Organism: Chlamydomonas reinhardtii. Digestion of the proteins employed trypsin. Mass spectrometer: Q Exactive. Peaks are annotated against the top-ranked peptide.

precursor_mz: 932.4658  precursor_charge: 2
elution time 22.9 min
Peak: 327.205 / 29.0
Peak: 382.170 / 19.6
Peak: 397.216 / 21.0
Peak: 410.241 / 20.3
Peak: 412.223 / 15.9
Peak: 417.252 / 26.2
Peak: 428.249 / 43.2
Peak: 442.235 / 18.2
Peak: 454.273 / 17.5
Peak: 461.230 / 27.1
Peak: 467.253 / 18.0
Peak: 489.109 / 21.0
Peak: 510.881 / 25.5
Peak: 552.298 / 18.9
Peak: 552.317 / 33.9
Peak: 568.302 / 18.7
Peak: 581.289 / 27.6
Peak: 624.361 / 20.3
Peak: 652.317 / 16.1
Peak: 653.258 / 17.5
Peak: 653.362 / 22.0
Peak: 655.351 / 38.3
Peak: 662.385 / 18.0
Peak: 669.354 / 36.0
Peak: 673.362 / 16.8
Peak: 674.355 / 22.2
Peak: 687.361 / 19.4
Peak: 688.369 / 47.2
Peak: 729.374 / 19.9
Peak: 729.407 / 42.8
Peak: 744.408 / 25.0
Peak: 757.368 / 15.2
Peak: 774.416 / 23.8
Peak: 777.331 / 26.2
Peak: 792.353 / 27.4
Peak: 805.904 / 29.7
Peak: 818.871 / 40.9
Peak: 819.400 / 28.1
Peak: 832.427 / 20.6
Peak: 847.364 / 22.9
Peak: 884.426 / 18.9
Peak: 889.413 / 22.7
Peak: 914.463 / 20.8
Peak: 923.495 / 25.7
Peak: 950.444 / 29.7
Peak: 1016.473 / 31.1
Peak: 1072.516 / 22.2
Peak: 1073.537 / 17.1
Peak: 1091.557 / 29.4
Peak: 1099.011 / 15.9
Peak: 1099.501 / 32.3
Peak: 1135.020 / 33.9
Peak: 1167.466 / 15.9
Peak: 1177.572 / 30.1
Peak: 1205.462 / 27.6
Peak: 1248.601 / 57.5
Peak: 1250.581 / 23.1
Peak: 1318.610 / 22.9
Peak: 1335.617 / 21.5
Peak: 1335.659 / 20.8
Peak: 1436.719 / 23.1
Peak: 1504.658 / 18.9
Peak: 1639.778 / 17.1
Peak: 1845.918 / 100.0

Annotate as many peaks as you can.
y3 = 417.252; y5 = 673.362; y6 = 744.408; y10 = 1177.572; y11 = 1248.601; y12 = 1335.617; b3 = 327.205; b4 = 428.249; b7 = 687.361; y5-H2O = 655.351; y9-H2O = 1072.516; y12-NH3 = 1318.610; b4-H2O = 410.241; b7-H2O = 669.354; b8-NH3 = 757.368; b10-NH3 = 1016.473

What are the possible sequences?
{"QVVTTSASQMSAQQLER": "secure, 99%"}

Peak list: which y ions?
y3, y5, y6, y10, y11 and y12.

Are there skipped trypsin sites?
Missed sites: 0.

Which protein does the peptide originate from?
starch synthase (CHLRE_06g282000v5, A0A2K3DPQ2), residues 79 to 95; it is shared, with other genes numbering 1.

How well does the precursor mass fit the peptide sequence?
From the calculated m/z, 932.4651, an error of +0.8 ppm follows.